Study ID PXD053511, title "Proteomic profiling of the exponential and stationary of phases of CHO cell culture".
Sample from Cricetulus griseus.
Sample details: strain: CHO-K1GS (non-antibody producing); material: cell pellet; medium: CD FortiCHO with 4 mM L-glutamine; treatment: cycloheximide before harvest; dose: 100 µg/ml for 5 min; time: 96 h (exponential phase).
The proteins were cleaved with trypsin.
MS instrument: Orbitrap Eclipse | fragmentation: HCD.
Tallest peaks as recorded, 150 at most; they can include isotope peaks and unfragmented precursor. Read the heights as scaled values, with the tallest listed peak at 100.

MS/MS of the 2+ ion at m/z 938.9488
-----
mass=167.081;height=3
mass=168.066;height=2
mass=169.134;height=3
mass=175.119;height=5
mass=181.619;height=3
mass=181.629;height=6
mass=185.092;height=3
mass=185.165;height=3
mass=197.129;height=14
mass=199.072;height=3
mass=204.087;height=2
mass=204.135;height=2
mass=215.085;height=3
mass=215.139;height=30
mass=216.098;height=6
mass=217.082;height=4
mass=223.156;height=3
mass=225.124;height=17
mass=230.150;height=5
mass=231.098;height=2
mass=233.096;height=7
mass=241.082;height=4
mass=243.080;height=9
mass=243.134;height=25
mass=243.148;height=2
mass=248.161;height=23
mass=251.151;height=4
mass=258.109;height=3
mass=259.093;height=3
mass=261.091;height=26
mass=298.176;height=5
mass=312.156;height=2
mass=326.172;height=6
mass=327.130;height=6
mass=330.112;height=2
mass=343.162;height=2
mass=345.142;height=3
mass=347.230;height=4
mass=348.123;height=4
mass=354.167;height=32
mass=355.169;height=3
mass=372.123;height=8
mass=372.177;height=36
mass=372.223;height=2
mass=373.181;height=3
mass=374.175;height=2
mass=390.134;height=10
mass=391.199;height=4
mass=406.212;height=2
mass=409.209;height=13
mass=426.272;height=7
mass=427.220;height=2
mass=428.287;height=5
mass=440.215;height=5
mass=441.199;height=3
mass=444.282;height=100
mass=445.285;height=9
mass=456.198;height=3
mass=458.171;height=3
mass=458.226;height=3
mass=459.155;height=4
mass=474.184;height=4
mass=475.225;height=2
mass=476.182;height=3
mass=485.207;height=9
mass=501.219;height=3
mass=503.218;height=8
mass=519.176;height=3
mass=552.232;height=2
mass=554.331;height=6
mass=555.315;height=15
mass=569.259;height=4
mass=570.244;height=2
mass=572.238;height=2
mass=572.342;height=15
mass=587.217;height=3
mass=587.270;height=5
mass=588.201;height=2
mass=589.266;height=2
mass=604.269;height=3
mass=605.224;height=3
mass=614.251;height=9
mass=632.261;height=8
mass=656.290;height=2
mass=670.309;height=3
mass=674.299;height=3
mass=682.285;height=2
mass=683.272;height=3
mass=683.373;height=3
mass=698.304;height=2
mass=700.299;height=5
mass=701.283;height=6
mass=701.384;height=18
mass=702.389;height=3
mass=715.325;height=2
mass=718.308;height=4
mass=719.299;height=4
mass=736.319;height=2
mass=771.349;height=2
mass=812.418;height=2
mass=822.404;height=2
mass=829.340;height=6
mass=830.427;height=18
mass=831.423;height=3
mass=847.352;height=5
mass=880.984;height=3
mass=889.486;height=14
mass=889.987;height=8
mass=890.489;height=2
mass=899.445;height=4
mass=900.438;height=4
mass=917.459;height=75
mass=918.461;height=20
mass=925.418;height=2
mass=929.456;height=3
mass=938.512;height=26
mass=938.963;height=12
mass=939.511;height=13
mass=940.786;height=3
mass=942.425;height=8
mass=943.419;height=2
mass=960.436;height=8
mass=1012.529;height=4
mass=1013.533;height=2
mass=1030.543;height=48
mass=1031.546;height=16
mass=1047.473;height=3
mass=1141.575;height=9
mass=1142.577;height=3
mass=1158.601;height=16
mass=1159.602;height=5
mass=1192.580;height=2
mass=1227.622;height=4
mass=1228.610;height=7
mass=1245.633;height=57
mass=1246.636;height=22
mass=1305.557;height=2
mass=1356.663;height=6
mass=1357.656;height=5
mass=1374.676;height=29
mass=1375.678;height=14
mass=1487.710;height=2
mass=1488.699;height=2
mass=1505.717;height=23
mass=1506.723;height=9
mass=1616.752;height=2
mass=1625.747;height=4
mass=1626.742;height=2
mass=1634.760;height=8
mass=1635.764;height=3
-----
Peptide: ELEMESQLSEEQPVTK
Conf.: 99%
Mods: none
Molecular formula: C78H129N19O32S
Monoisotopic mass: 1875.8772 Da
Precursor error: +3.1 ppm
Share of listed intensity explained: 79%
Bonds covered: 13 of 15
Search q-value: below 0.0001
Neutral mass: 1875.883 Da
Residues whose order the peaks leave open: E1-L2, T15-K16
Peak assignments:
ion	m/z
internal PV-CO	169.134
internal PV	197.129
internal ES-H2O	199.072
a2	215.139
internal SQ	216.098
internal ES	217.082
b2-H2O	225.124
y2-H2O	230.150
internal EE-CO	231.098
internal EM-CO	233.096
internal EE-H2O	241.082
internal EM-H2O	243.080
b2	243.134
y2	248.161
internal EQ	258.109
internal EE	259.093
internal EM	261.091
internal PVT	298.176
internal ESQ-H2O	327.130
internal MES-H2O	330.112
internal ESQ	345.142
y3	347.230
internal MES	348.123
b3-H2O	354.167
b3-H2O isotope	355.169
internal EME-H2O	372.123
b3	372.177
b3 isotope	373.181
internal LEM	374.175
internal EME	390.134
y4-H2O	426.272
y4	444.282
y4 isotope	445.285
internal ESQL	458.226
internal SEEQ	474.184
a4	475.225
internal MESQ	476.182
b4-H2O	485.207
b4	503.218
y5-H2O	554.331
y5-NH3	555.315
y5	572.342
a5	604.269
b5-H2O	614.251
b5	632.261
y6-H2O	683.373
b6-H2O	701.283
y6	701.384
y6 isotope	702.389
b6	719.299
y7-H2O	812.418
b7-H2O	829.340
y7	830.427
y7 isotope	831.423
b7	847.352
y8-H2O	899.445
y8	917.459
y8 isotope	918.461
b8-H2O	942.425
b8	960.436
y9-H2O	1012.529
y9-H2O isotope	1013.533
y9	1030.543
y9 isotope	1031.546
b9	1047.473
y10-NH3	1141.575
y10-NH3 isotope	1142.577
y10	1158.601
y10 isotope	1159.602
y11-H2O	1227.622
y11-NH3	1228.610
y11	1245.633
y11 isotope	1246.636
b11	1305.557
y12-H2O	1356.663
y12-H2O isotope	1357.656
y12	1374.676
y12 isotope	1375.678
y13-H2O	1487.710
y13	1505.717
y13 isotope	1506.723
y14-H2O	1616.752
y14	1634.760
y14 isotope	1635.764